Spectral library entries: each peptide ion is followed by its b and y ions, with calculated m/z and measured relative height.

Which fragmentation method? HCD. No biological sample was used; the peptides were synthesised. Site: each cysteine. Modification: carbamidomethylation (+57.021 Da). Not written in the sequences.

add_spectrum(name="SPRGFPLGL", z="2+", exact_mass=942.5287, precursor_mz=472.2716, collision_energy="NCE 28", mz_array=np.array([132.102, 185.092, 189.123, 273.145, 302.207, 321.672, 378.214, 398.215, 399.260, 406.724, 545.283, 642.336, 755.420, 759.451, 812.441]), intensity_array=np.array([28, 1, 68, 4, 2, 60, 8, 2, 12, 13, 48, 3, 100, 1, 45]), assignment=["y1", "b2", "y2", "b5(2+)", "y3", "b6(2+)", "b7(2+)", "b4", "y4", "b8(2+)", "b5", "b6", "b7", "y7", "b8"])

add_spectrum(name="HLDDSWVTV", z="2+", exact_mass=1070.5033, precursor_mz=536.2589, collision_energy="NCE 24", mz_array=np.array([118.086, 219.134, 251.150, 377.661, 427.196, 477.719, 568.236, 754.315, 853.384, 954.432]), intensity_array=np.array([19, 100, 5, 7, 10, 33, 8, 54, 93, 13]), assignment=["y1", "y2", "b2", "b6(2+)", "b7(2+)", "b8(2+)", "b5", "b6", "b7", "b8"])

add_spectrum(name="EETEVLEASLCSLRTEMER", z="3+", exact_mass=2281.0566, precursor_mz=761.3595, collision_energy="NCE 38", mz_array=np.array([175.119, 259.092, 360.140, 435.202, 489.183, 647.816, 665.292, 691.332, 726.850, 791.372, 847.914, 897.448, 961.969, 1012.493]), intensity_array=np.array([82, 19, 6, 8, 6, 7, 15, 15, 66, 65, 100, 54, 15, 34]), assignment=["y1", "b2", "b3", "y3", "b4", "y10(2+)", "y5", "y11(2+)", "y12(2+)", "y13(2+)", "y14(2+)", "y15(2+)", "y16(2+)", "y17(2+)"])